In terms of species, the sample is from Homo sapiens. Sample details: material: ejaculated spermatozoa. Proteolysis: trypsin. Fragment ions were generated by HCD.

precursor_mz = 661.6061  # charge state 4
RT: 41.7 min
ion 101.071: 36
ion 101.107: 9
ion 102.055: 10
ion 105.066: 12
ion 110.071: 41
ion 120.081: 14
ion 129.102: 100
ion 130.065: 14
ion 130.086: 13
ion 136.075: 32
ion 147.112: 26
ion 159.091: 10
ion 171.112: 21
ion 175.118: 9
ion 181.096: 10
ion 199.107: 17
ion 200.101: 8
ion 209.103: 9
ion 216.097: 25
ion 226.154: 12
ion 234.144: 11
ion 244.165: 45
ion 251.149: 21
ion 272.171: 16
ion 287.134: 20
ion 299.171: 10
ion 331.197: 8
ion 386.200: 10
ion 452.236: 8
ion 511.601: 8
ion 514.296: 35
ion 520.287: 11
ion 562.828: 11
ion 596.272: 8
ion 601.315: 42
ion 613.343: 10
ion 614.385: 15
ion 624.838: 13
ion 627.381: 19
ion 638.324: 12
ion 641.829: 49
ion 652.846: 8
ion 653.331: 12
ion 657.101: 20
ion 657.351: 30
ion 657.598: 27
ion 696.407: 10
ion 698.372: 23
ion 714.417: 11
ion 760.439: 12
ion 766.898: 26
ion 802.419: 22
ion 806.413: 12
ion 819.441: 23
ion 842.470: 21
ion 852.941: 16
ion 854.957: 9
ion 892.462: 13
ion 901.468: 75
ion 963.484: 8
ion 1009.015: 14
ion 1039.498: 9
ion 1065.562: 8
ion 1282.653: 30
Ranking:
  KSQAVLSQPTAHLPQERPASWSPK (confidence 99%)
PTMs: none
Formula: C117H187N35O35
Matched intensity: 78%
Bonds covered: 12 of 23
Protein match: Spermatogenesis-associated protein 31E1 (SPATA31E1, Q6ZUB1)
Protein positions: 587-610
Precursor neutral mass: 2642.395 Da
Stretches of unproven order: K1-V5, P14-W21
Identified fragments:
* 101.071 = Q immonium
* 101.107 = a(1)
* 102.055 = E immonium
* 110.071 = H immonium
* 129.102 = y(1)-H2O
* 130.086 = y(1)-NH3
* 147.112 = y(1)
* 159.091 = W immonium
* 171.112 = int(AV)
* 199.107 = b(2)-NH3
* 200.101 = int(QA)
* 209.103 = int(AH)
* 216.097 = int(SQ)
* 226.154 = y(2)-H2O
* 244.165 = y(2)
* 251.149 = int(HL)
* 287.134 = int(SQA)
* 299.171 = int(QAV)
* 331.197 = y(3)
* 386.200 = int(SQAV)
* 511.601 = y(13)+++
* 514.296 = b(5)
* 520.287 = int(PTAHL)
* 601.315 = y(16)+++
* 624.838 = b(12)++
* 627.381 = b(6)
* 641.829 = y(11)++
* 657.101 = parent-H2O++++
* 657.351 = parent-NH3++++
* 657.598 = parent-NH3++++ 13C
* 696.407 = b(7)-H2O
* 698.372 = y(12)++
* 714.417 = b(7)
* 766.898 = y(13)++
* 802.419 = y(14)++
* 842.470 = b(8)
* 852.941 = y(15)++
* 892.462 = y(16)-H2O++
* 901.468 = y(16)++
* 1009.015 = y(18)++
* 1065.562 = y(19)++
* 1282.653 = y(11)